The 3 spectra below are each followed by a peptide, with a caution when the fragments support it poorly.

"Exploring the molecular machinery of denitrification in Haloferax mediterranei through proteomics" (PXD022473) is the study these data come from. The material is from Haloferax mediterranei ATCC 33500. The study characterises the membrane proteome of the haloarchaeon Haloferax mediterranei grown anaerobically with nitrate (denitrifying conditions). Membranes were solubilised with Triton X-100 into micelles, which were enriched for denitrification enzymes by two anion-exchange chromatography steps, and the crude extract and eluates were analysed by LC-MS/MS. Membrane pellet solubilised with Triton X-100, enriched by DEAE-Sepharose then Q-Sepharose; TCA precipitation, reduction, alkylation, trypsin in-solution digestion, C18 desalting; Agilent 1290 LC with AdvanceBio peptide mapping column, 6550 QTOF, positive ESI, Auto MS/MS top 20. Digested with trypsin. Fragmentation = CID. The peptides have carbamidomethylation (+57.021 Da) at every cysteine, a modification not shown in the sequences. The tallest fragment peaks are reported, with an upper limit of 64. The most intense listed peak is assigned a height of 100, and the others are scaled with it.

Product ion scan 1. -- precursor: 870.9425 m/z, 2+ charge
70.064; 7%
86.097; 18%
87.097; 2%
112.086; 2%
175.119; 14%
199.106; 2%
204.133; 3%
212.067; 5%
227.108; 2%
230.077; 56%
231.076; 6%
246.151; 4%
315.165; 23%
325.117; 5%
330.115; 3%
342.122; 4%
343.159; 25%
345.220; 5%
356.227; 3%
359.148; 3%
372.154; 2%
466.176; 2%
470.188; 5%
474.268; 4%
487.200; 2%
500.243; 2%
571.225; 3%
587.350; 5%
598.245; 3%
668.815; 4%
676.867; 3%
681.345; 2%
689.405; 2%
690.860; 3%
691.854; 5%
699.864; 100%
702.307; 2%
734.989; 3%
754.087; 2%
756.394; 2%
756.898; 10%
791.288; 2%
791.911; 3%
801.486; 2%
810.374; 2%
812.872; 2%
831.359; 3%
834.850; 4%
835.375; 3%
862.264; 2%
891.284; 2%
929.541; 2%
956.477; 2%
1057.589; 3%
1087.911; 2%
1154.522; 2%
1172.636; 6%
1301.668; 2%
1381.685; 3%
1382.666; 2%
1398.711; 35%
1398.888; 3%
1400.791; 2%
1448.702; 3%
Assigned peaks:
  699.864 y12++
  230.077 b2
  1398.711 y12
  343.159 b3
  315.165 a3
  86.097 immonium L/I
  175.119 y1
  70.064 immonium P
  1172.636 y10
  345.220 y3
  587.350 y5
  212.067 b2-H2O
  470.188 int(PEDQ)
  246.151 y2
  474.268 y4
  598.245 int(PEDQQ)
  791.911 y14++
  1381.685 y12-NH3
  1057.589 y9
  690.860 y12-H2O++
  1301.668 y11
  929.541 y8
  1154.522 b10
  756.394 y13++
  112.086 immonium R-NH3
  801.486 y7
Suggested sequence: [Carbamyl]-DALPEDQQLTLEVAR
Match probability: 80%
Alternative assignments: none of these, probability 20%

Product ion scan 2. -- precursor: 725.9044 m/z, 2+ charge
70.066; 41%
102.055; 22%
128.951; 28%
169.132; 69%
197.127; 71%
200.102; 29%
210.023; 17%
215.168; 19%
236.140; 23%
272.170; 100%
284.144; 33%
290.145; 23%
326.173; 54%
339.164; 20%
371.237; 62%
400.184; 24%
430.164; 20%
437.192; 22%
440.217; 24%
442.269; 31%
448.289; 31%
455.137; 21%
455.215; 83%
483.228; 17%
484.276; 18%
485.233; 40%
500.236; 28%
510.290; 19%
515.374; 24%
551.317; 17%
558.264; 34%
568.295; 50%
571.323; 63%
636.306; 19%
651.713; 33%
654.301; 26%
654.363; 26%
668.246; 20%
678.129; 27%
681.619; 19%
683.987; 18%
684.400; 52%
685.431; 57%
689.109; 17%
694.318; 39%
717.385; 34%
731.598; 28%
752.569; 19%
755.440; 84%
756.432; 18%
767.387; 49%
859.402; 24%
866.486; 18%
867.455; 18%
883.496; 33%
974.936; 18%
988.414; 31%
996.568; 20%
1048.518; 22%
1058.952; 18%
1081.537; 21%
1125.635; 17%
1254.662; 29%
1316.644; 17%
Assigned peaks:
  272.170 y2
  755.440 y7
  455.215 b4
  197.127 b2
  169.132 a2
  571.323 y5
  371.237 y3
  326.173 b3
  684.400 y6
  568.295 b5
  767.387 b7
  70.066 immonium P
  717.385 p-NH3++
  883.496 y8
  442.269 y4
  200.102 int(QA)
  1254.662 y11
  500.236 int(EEIQ)
  102.055 immonium E
  996.568 y9
  866.486 y8-NH3
  1125.635 y10
Suggested sequence: PVEEIQAIEAVPR
Match probability: 90%

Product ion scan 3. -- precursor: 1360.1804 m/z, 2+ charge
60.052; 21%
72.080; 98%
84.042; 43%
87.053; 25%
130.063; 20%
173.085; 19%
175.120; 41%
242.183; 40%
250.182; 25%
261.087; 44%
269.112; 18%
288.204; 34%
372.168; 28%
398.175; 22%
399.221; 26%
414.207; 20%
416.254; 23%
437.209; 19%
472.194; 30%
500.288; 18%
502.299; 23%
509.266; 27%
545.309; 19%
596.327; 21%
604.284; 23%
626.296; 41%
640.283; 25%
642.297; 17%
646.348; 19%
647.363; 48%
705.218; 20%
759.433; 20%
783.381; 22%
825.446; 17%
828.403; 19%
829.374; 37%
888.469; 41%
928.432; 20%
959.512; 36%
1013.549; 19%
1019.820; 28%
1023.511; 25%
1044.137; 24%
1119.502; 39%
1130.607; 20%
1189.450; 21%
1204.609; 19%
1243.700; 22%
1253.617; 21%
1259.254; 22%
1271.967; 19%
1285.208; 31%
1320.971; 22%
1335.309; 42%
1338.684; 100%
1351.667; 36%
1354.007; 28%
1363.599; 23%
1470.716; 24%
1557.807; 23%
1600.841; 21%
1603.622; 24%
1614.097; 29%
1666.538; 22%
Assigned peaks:
  72.080 immonium V
  888.469 y7
  175.120 y1
  242.183 a3
  1119.502 b10
  1351.667 p-NH3++
  959.512 y8
  288.204 y2
  509.266 b5-H2O
  1470.716 y12-NH3
  416.254 y3
  1243.700 y10
  1600.841 y13
  1130.607 y9
  759.433 y6
  828.403 b7
  646.348 y5
  545.309 y4
  642.297 b6
Suggested sequence: IGVQEDWGAYIEDLK[Carbamyl]AEITEQLR
Match probability: 90%